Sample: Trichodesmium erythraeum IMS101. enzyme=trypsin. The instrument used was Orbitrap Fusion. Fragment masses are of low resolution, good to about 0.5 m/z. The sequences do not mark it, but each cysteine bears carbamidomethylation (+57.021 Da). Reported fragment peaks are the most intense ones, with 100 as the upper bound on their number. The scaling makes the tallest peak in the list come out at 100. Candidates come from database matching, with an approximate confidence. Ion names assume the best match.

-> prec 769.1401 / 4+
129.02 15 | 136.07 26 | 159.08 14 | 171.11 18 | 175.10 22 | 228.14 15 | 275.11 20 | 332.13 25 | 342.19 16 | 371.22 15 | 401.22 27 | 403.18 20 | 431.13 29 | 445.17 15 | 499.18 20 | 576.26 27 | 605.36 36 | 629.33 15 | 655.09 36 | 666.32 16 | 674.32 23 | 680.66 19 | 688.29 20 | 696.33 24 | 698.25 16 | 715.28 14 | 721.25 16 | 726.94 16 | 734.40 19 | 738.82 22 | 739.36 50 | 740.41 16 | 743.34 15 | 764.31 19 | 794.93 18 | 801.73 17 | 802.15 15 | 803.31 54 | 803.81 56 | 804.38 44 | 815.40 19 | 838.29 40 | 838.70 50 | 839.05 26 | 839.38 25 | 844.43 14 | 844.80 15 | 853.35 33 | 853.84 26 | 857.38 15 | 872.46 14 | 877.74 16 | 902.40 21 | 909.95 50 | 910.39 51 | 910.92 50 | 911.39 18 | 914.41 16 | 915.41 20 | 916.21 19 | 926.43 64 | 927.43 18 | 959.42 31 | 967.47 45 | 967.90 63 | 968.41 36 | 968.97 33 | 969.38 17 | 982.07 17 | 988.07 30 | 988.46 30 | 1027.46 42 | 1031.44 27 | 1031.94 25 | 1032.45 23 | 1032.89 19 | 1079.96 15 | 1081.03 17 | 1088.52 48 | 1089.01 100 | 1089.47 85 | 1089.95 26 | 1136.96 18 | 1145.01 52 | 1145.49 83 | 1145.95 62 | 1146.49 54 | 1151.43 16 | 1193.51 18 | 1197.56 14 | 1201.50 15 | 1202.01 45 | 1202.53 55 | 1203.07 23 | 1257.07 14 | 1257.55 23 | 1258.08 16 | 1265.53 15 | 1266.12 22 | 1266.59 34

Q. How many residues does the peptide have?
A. The peptide has 26 residues.

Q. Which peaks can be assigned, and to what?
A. y1+ at 175.10, y3+ at 401.22, y5+ at 605.36, y6+ at 734.40, y13++ at 803.81, y14++ at 853.35, y15++ at 910.39, y16++ at 967.90, y17++ at 1031.44, y17+++ at 688.29, y18++ at 1089.01, y19++ at 1145.49, y20++ at 1202.01, y21++ at 1266.12, y23+++ at 915.41, b2+ at 171.11, b4+ at 445.17

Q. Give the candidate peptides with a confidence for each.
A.
* IGCNVQIINKDNVEEAQREEEGFIIR - 0.99

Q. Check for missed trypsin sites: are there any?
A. Missed cleavages: 2; C-terminal to K10 and R18.